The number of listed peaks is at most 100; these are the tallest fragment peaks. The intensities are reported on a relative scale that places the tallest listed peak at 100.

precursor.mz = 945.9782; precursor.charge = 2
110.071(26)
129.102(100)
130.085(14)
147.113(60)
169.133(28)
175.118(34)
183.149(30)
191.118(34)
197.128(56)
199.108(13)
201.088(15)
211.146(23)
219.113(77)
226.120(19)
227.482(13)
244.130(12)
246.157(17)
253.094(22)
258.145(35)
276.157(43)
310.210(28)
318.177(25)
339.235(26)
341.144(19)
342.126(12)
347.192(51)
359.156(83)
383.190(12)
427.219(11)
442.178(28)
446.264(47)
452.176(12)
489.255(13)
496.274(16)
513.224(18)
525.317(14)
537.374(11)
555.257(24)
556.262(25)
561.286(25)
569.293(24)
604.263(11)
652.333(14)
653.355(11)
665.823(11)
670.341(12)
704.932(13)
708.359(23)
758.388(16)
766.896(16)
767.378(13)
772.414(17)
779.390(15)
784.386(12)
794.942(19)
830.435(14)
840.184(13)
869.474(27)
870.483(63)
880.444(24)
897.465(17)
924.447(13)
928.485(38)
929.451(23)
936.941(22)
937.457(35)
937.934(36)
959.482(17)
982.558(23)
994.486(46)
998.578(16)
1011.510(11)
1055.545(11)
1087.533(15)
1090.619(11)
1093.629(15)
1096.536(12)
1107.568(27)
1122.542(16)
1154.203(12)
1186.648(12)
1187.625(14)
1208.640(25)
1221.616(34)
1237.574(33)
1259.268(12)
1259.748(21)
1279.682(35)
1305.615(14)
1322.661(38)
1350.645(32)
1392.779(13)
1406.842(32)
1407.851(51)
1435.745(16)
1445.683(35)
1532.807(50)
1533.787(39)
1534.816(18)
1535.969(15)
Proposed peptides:
  KDDPLTNLNTAFDVAEK (prob. 99%)
Mods: none
Mass error: +2.5 ppm
Explained intensity: 42%
Bonds covered: 15 of 16
Protein: Alpha-actinin-1 (ACTN1, Q3B7N2)
Protein positions: 198-214
Measured neutral mass: 1889.942 Da
Assignments: {"y1+ +K": 147.113, "y2+ +E": 276.157, "y3+ +A": 347.192, "y4+ +V": 446.264, "y5+ +D": 561.286, "y6+ +F": 708.359, "y7+ +A": 779.390, "y8+ +T": 880.444, "y9+ +N": 994.486, "y10+ +L": 1107.568, "y11+ +N": 1221.616, "y12+ +T": 1322.661, "y13+ +L": 1435.745, "y14+ +P": 1532.807, "y14++": 766.896, "b2+ +KD": 244.130, "b3+ +D": 359.156, "b5+ +PL": 569.293, "b6+ +T": 670.341, "b7+ +N": 784.386, "b8+ +L": 897.465, "b9+ +N": 1011.510, "b13+": 1445.683, "y1-H2O+": 129.102, "y1-NH3+": 130.085, "y2-H2O+": 258.145, "y12-NH3+": 1305.615, "y14-NH3++": 758.388, "b2-H2O+": 226.120, "b3-H2O+": 341.144, "b3-NH3+": 342.126, "b6-H2O+": 652.333, "a8+": 869.474, "precursor-NH3++": 937.457, "DPLT internal": 427.219}

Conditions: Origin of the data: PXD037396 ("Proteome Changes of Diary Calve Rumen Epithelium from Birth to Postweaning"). Sample: Bos taurus. The sample: strain: Holstein; material: rumen epithelium. The peptides result from digestion with trypsin. Instrument = Q Exactive HF; fragmentation = HCD.